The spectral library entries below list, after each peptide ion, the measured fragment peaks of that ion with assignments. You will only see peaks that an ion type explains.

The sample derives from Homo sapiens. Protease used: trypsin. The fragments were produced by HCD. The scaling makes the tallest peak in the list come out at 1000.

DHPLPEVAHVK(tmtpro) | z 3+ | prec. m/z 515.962
253.092:1000 (b(2))
451.318:634 (y(1))
225.098:456 (a(2))
550.386:370 (y(2))
227.102:323 (int(PE))
542.326:277 (y(7)^2)
183.149:217 (int(PL-CO))
687.445:216 (y(3))
305.213:202 (cleaved tag)
326.170:199 (int(PEV))
758.482:150 (y(4))
235.082:145 (b(2)-H2O)
199.107:143 (int(PE-CO))
211.144:123 (int(PL))
647.894:106 (y(9)^2 M+1)
397.207:102 (int(PEVA))
647.395:97 (y(9)^2)
534.264:96 (int(PEVAH))
209.103:93 (int(AH))
209.139:83 (int(HV-CO))
344.227:82 (y(3)^2)
429.278:68 (y(5)^2)
350.145:66 (b(3))
237.134:63 (int(HV))
308.171:59 (int(VAH))
598.868:57 (y(8)^2)
633.331:56 (int(PEVAHV))
1083.645:55 (y(7))
181.108:53 (int(AH-CO))
463.228:50 (b(4))
437.237:45 (int(PLPE))
859.429:43 (b(8))
332.134:38 (b(3)-H2O)
235.119:38 (int(HP))
536.305:34 (int(PLPEV))
857.548:31 (y(5))
Confidence in the match: very strong, 99%

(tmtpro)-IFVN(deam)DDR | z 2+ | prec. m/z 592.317
290.145:1000 (y(2))
175.118:769 (y(1))
405.172:339 (y(3))
120.080:242 (imm(F))
894.486:238 (b(5))
418.297:221 (b(1))
565.365:170 (b(2))
158.092:157 (y(1)-NH3)
779.460:143 (b(4))
305.213:142 (cleaved tag)
273.119:121 (y(2)-NH3)
766.333:110 (y(6))
390.302:90 (a(1))
219.148:77 (int(FV-CO))
664.433:71 (b(3))
1009.520:60 (b(6))
520.197:55 (y(4))
231.060:55 (int(N(deam)D))
503.172:45 (y(4)-NH3)
388.145:41 (y(3)-NH3)
619.265:36 (y(5))
346.088:29 (int(N(deam)DD))
749.308:28 (y(6)-NH3)
157.108:27 (y(1)-H2O)
247.143:27 (int(FV))
Confidence in the match: very strong, 99%

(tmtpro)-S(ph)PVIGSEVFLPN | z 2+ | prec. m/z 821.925
230.113:1000 (y(2))
120.080:507 (imm(F))
668.332:325 (b(3))
781.415:243 (b(4))
213.087:169 (y(2)-NH3)
570.355:163 (b(3)-H3PO4)
1054.510:156 (b(7))
956.534:154 (b(7)-H3PO4)
1202.672:151 (b(9)-H3PO4)
1055.602:148 (b(8)-H3PO4)
683.438:134 (b(4)-H3PO4)
1153.580:112 (b(8))
305.213:102 (cleaved tag)
1315.752:82 (b(10)-H3PO4)
640.337:75 (a(3))
343.197:68 (y(3))
1036.500:65 (b(7)-H2O)
740.460:65 (b(5)-H3PO4)
838.436:61 (b(5))
472.211:56 (b(1))
1300.649:56 (b(9))
907.457:53 (b(6)-H2O)
387.186:50 (int(IGSE))
Confidence in the match: very strong, 99%